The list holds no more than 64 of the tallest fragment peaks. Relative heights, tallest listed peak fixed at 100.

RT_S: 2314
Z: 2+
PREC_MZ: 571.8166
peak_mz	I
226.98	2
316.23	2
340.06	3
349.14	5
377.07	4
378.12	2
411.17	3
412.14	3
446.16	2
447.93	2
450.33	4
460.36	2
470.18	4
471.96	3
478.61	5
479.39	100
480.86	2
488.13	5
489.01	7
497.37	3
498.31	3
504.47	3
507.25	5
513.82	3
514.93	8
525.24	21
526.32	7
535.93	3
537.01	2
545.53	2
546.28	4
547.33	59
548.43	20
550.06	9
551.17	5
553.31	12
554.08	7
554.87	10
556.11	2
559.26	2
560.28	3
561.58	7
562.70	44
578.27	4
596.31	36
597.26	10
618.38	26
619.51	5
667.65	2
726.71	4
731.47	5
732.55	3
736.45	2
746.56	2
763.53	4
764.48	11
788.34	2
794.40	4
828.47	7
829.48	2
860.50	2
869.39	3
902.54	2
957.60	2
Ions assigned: y3 (349.14); y4 (450.33); y9++ (479.39); b6-H2O (507.25); b6 (525.24); b6 isotope (526.32); y5 (547.33); y5 isotope (548.43); precursor-H2O++ (562.70); b7-H2O (578.27); b7 (596.31); b7 isotope (597.26); y6 (618.38); y6 isotope (619.51); y7 (731.47); y7 isotope (732.55); b9 (794.40); y8 (860.50); y9 (957.60)
Interpretation: GGAPELAPTPAR(+6.02)
Probability correct: 99%
Formula: C43[13C]6H81N15O16
Intensity explained: 67%
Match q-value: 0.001
From protein: Protein sprouty homolog 4 (SPRY4, Q9C004)
Measured neutral mass: 1141.619 Da
Residues the ladder does not order: G1-A3, P10-R12

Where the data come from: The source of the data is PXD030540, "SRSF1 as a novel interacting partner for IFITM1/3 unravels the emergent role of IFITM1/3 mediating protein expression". Biological source: Homo sapiens. The study looks for protein interaction partners of IFITM1 in SiHa cervical cancer cells, to explain how IFITM1/3 support interferon gamma induced synthesis of proteins such as HLA-B. SBP-tagged IFITM1 or empty SBP vector was expressed in SILAC light or heavy labelled cells, and streptavidin pull-downs at 24 h and 48 h after transfection were mixed and analysed by LC-MS/MS. Experimental condition: strain: SiHa; material: cell lysate streptavidin pull-down eluate; time: 24 h after transfection; extract: streptavidin affinity purification; silac mix: SBP-IFITM1 pull-down vs SBP-empty vector pull-down. Protein digestion was performed with trypsin. Instrument used: LTQ Orbitrap Elite. Fragmentation used: CID. Fragments were measured at unit resolution, so match them within 0.5 m/z.